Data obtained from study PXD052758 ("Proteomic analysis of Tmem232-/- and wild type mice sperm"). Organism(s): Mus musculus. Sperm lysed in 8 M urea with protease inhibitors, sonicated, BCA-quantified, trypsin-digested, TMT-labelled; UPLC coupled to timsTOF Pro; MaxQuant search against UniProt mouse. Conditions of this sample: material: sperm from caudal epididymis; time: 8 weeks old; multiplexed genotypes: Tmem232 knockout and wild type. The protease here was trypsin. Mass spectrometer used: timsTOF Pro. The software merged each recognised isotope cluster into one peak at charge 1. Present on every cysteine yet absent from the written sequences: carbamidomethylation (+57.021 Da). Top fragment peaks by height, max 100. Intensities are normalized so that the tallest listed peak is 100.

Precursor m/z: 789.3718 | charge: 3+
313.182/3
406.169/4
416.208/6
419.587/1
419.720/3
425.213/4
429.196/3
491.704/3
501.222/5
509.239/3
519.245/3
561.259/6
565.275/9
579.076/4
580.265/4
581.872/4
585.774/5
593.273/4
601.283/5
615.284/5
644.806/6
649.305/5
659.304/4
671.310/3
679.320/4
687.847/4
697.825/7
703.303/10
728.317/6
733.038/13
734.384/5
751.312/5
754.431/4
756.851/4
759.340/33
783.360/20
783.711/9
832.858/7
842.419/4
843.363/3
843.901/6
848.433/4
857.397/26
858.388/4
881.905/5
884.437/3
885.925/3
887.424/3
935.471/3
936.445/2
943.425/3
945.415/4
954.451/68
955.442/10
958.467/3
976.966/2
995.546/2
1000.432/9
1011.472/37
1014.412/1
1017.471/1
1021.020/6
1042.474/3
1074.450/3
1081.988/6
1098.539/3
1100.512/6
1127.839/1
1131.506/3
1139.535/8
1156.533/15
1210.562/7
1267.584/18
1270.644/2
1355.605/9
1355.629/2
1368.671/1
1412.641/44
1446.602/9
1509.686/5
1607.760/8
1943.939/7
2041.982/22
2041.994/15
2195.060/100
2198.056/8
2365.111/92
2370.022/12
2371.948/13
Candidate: GESGNKGEPGSVGAQGPPGPSGEEGK
How sure: 0.90
PTMs: none
Elemental formula: C96H152N30O40
Calculated monoisotopic mass: 2365.0782 Da
Error: +6.5 ppm
Matched intensity: 38%
Bonds covered: 11 of 25
Taxon: Mus musculus
Fragment annotation:
519.25	y5
857.40	y9
429.20	y9^2+
954.45	y10
1011.47	y11
1139.54	y12
1210.56	y13
1267.58	y14
1607.76	y18
759.34	b8
1000.43	b11
1156.53	b13
1355.63	b15
1412.64	b16
1509.69	b17
1017.47	b23^2+
1081.99	b24^2+
501.22	y5-H2O
936.45	y10-H2O
561.26	y12-H2O^2+
697.83	b16-H2O^2+
783.36	precursor-H2O^3+